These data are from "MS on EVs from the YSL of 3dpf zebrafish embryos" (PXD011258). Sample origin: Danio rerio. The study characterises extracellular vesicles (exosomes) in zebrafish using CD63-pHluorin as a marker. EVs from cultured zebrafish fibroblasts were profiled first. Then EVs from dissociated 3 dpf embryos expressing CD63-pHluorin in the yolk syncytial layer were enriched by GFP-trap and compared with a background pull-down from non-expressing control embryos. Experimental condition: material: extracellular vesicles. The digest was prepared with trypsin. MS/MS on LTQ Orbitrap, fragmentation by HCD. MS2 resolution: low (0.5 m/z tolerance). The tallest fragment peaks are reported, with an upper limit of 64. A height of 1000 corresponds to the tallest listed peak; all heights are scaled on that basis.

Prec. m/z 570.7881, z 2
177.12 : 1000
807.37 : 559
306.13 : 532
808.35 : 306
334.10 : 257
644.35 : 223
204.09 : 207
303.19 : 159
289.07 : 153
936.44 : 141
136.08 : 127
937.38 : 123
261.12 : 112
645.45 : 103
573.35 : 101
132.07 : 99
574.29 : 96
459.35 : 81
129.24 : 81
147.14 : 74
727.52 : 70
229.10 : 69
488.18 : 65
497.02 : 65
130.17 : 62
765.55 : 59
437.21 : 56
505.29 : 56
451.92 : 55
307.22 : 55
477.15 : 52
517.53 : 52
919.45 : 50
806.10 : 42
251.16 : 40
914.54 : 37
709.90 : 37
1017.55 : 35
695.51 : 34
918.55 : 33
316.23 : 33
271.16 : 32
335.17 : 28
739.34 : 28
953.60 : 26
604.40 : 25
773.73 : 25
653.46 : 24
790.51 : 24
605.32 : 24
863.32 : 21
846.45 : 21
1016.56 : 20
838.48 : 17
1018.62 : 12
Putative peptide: (cam)-FEYANGVVGK
Certainty: more likely than not, 80%
Alternative assignments: none of these, less likely, 20%
Observed mass: 1139.562 Da
Marked peaks:
  136.08 immonium Y
  147.14 y1
  177.12 a1
  204.09 y2
  303.19 y3
  306.13 a2
  316.23 b2-H2O
  334.10 b2
  459.35 y5
  573.35 y6
  644.35 y7
  645.45 y7 iso1
  739.34 b6
  807.37 y8
  808.35 y8 iso1
  838.48 b7
  936.44 y9